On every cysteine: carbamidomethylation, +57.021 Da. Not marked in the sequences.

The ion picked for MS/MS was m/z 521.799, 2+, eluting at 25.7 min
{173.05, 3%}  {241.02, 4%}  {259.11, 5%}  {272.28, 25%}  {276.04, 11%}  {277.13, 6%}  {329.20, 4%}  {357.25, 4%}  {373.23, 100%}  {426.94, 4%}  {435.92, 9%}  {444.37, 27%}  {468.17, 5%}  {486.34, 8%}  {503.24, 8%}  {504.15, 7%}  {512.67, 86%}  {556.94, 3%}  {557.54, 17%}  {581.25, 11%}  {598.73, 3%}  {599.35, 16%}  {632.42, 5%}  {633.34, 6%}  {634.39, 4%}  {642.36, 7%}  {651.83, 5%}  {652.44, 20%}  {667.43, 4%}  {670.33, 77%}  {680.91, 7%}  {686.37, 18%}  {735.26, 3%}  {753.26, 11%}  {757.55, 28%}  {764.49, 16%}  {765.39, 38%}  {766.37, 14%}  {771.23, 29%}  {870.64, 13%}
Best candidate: TAIAELATPR - confident
Mods: none
Elemental formula: C45H79N13O15
Intensity explained: 70%
Bonds covered: 7 of 9
Precursor neutral mass: 1041.583 Da
Termini: one end was not made by the enzyme
Peak identities:
272.28	y2
373.23	y3
444.37	y4
557.54	y5
686.37	y6
757.55	y7
870.64	y8
435.92	y8++
173.05	b2
357.25	b4
486.34	b5
599.35	b6
670.33	b7
581.25	b6-H2O
652.44	b7-H2O
329.20	a4
642.36	a7
512.67	prec-H2O++

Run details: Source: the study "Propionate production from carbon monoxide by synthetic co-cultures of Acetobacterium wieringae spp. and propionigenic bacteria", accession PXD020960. The study's record names Acetobacterium wieringae and Anaerotignum neopropionicum DSM 3847. Sample conditions: strain: Acetobacterium wieringae strain JM + Anaerotignum neopropionicum DSM 3847; material: cell pellet; treatment: carbon monoxide with 20 mM acetate; medium: basal medium with 1 mM formate, 0.1 g/L yeast extract, 20 mM acetate, CO/N2/CO2 (50:30:20) headspace; time: day 15; extract: SDS lysate, in-gel trypsin digest; fraction: gel slice 3. Digestion enzyme: trypsin. The peptide ions were fragmented by CID; the mass spectrometer was LTQ Orbitrap. The fragment scans are low resolution (about ±0.5 m/z).